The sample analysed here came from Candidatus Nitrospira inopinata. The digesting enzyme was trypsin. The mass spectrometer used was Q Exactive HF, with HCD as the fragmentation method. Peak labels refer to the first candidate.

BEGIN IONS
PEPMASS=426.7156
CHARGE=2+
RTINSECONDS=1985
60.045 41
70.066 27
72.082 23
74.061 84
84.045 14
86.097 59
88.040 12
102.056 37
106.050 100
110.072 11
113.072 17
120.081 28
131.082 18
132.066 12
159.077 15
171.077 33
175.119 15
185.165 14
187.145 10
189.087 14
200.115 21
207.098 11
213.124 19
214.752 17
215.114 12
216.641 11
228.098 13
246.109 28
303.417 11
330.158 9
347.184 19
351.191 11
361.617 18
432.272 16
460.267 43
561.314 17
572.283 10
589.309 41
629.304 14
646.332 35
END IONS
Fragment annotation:
60.045	imm(S)
74.061	imm(T)
84.045	imm(E-H2O)
86.097	imm(L/I)
88.040	y1-H2O+
102.056	imm(E)
106.050	y1+
120.081	imm(F)
131.082	internal GT-CO
159.077	internal GT
189.087	y2-H2O+
200.115	b1+
207.098	y2+
246.109	y3-H2O+
330.158	b2-NH3+
347.184	b2+
432.272	a3+
460.267	b3+
561.314	a4+
572.283	b4-NH3+
589.309	b4+
629.304	b5-NH3+
646.332	b5+
Sequence: [Carbamyl]-RFLEGTS
ID confidence: 90%
Modified residues: carbamylation on the N-terminus | Molecular formula: C36H57N11O13 | Calculated mass: 851.4137 Da | Mass error: +3.4 ppm | Species: Candidatus Nitrospira | Neutral mass: 851.417 Da | Residues whose order the peaks leave open: none